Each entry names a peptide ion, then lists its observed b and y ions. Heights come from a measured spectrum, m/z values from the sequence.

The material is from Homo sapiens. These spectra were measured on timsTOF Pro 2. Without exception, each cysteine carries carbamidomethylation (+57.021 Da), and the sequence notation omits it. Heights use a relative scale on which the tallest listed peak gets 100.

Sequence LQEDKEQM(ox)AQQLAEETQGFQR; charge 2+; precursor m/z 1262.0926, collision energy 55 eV
371.193 80 b3
736.374 100 y6
743.357 93 b6
865.416 53 y7
871.416 79 b7
1065.496 61 y9
1306.639 90 y11

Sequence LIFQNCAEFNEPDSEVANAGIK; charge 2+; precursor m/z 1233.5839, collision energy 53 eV
502.298 47 y5
502.302 67 b4
573.336 46 y6
616.345 46 b5
672.404 62 y7
776.376 79 b6
847.413 62 b7
888.479 43 y9
976.456 36 b8
1003.505 29 y10
1100.558 100 y11
1123.524 13 b9
1229.601 15 y12
1343.644 41 y13
1490.712 65 y14

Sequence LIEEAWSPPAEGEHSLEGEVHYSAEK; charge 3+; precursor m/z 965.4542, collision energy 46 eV
347.193 49 y3
356.218 53 b3
485.261 86 b4
510.243 74 y9^2+
556.298 49 b5
734.347 11 y6
742.377 29 b6
829.409 24 b7
833.415 58 y7
836.384 35 y15^2+
966.952 67 b18^2+
1019.479 5 y9
1033.477 100 y19^2+
1076.993 69 y20^2+
1170.032 36 y21^2+
1280.616 41 b12
1334.594 49 y24^2+

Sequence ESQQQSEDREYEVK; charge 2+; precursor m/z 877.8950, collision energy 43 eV
375.224 94 y3
473.199 100 b4
538.287 62 y4
823.431 51 y6
932.359 34 b8
1067.500 28 y8
1154.532 18 y9
1282.591 55 y10

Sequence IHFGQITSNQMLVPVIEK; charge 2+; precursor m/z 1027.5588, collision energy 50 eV
276.155 41 y2
389.239 16 y3
398.219 99 b3
455.240 48 b4
583.299 75 b5
585.361 89 y5
684.429 49 y6
696.383 62 b6
797.430 100 b7
797.513 27 y7
884.462 71 b8
928.554 13 y8
998.505 33 b9
1126.564 36 b10
1170.655 16 y10
1257.604 6 b11
1358.735 76 y12
1370.688 44 b12
1469.757 43 b13
1665.878 63 b15

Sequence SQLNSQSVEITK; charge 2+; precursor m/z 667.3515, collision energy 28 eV
216.098 81 b2
329.182 57 b3
361.245 57 y3
490.287 59 y4
530.257 43 b5
589.356 100 y5
658.315 71 b6
676.388 78 y6
745.348 45 b7
804.446 65 y7
844.416 52 b8
891.478 81 y8
973.458 27 b9
1005.521 94 y9
1086.543 93 b10
1118.605 54 y10

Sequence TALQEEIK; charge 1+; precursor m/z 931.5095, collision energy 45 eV
389.239 54 y3
414.235 73 b4
518.282 64 y4
543.277 100 b5
646.341 45 y5
672.320 57 b6
759.425 50 y6
785.404 87 b7

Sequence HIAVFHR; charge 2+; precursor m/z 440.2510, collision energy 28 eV
459.246 59 y3
558.315 64 y4
568.324 80 b5
629.352 100 y5
742.436 81 y6

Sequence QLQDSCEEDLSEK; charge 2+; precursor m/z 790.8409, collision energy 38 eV
363.187 75 y3
370.208 79 b3
476.271 100 y4
591.298 50 y5
720.341 27 y6
849.384 76 y7
1009.414 46 y8
1096.446 37 y9
1211.473 53 y10
1339.532 47 y11

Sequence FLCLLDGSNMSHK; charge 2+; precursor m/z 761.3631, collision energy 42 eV
261.160 82 b2
284.172 39 y2
371.204 41 y3
421.190 67 b3
502.244 28 y4
534.274 49 b4
616.287 12 y5
647.359 65 b5
703.319 48 y6
760.341 40 y7
875.368 100 y8
988.452 45 y9
1101.536 56 y10
1261.566 21 y11

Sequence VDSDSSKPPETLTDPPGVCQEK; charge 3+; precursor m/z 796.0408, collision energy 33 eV
409.197 28 y7^2+
417.162 48 b4
457.724 100 y8^2+
515.237 62 y9^2+
521.738 83 b10^2+
564.245 23 y4
565.761 57 y10^2+
572.262 26 b11^2+
591.226 24 b6
622.303 38 y11^2+
628.804 57 b12^2+
663.313 26 y5
719.321 45 b7
720.334 35 y6
736.841 71 b14^2+
737.348 6 y13^2+
785.368 56 b15^2+
785.875 29 y14^2+
817.387 38 y7
834.401 66 y15^2+
913.426 18 b9
914.440 66 y8
991.954 51 b19^2+
1029.467 17 y9
1042.469 8 b10
1086.510 35 y20^2+
1130.515 30 y10
1143.516 30 b11
1144.023 7 y21^2+
1357.648 19 b13
1472.675 27 b14
1473.689 52 y13

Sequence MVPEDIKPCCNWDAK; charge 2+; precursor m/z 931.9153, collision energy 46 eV
231.116 27 b2
519.256 54 y4
572.238 54 b5
633.299 51 y5
685.323 61 b6
1050.413 100 y8

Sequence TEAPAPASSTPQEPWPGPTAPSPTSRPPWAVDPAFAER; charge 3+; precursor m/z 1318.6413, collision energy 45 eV
399.187 49 b4
470.225 100 b5
638.314 52 b7
690.357 75 y6
725.346 38 b8
805.384 62 y7
812.378 51 b9
898.958 55 y16^2+
913.426 22 b10
975.489 41 y9
991.000 61 y18^2+
1026.519 41 y19^2+
1138.537 62 b12
1202.606 84 y23^2+
1344.172 7 y25^2+
1355.674 78 y12
1408.693 35 y26^2+
1521.249 51 y28^2+